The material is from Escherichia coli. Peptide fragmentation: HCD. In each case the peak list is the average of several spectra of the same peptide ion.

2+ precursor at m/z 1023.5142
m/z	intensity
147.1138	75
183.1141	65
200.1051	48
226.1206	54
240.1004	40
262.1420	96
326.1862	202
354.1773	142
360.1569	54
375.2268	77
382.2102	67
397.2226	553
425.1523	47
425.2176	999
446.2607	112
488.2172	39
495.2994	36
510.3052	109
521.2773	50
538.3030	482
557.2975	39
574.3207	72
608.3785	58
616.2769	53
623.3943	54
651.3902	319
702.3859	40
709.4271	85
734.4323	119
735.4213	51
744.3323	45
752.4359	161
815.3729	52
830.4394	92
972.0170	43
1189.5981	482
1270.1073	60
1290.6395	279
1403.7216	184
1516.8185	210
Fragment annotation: {"147.1138": "y1 +K", "262.1420": "y2 +D", "375.2268": "y3 +L", "446.2607": "y4 +A", "574.3207": "y5 +Q", "702.3859": "y6 +Q", "830.4394": "y7 +Q", "1189.5981": "y10 +PFD", "1290.6395": "y11 +T", "1403.7216": "y12 +L", "1516.8185": "y13 +L", "557.2975": "y5-NH3", "360.1569": "a3", "488.2172": "internal PFDQ", "616.2769": "internal PFDQQ", "744.3323": "internal PFDQQQ"}
Ranking: {"(+100.02)-GVMAALLTPFDQQQALDK": "99%"}
PTMs: succinylation on the N-terminus; Cleavages seen: 11 of 17; Protein match: N-acetylneuraminate lyase (nanA, P0A6L4); Position in protein: 7-24; Species: Escherichia coli; Order not shown by the fragments: G1-A5, P9-D11